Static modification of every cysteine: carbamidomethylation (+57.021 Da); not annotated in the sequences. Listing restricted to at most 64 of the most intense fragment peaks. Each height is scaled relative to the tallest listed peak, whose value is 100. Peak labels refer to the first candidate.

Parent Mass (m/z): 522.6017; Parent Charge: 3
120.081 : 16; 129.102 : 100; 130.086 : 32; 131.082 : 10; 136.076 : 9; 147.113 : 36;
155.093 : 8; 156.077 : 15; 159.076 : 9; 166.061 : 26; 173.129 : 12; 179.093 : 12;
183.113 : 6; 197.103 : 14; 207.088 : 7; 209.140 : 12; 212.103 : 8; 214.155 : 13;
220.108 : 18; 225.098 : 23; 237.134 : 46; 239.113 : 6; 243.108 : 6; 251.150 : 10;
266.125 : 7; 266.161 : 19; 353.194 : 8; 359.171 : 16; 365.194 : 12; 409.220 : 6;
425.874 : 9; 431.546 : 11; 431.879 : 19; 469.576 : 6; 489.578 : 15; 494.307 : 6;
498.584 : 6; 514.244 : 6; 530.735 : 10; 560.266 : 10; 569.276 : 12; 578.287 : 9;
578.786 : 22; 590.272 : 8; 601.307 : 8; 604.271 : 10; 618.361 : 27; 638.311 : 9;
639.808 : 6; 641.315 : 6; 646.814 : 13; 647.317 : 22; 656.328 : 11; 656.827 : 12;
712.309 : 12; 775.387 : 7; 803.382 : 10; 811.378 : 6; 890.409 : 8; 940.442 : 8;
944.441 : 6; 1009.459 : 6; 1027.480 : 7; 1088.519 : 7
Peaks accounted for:
mz,ion
147.113,y1
618.361,y5
1088.519,y9
601.307,y10^2
489.578,y12^3
237.134,b2
365.194,b3
811.378,b7
129.102,y1-18
130.086,y1-17
656.328,y11-18^2
656.827,y11-17^2
1027.480,b9-18
514.244,b9-18^2
209.140,a2
359.171,int. PNF
120.081,F immonium
First choice: VHQLMSDHPNFIK - firm, 99%
Modifications: none
Elemental formula: C70H108N20O19S
Calculated mass: 1564.7820 Da
Share of listed intensity explained: 42%
Residues the ladder does not order: M5-D7, P9-I12

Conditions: The proteins underwent trypsin digestion. MS2 spectra: HCD, acquired on Orbitrap Exploris 480.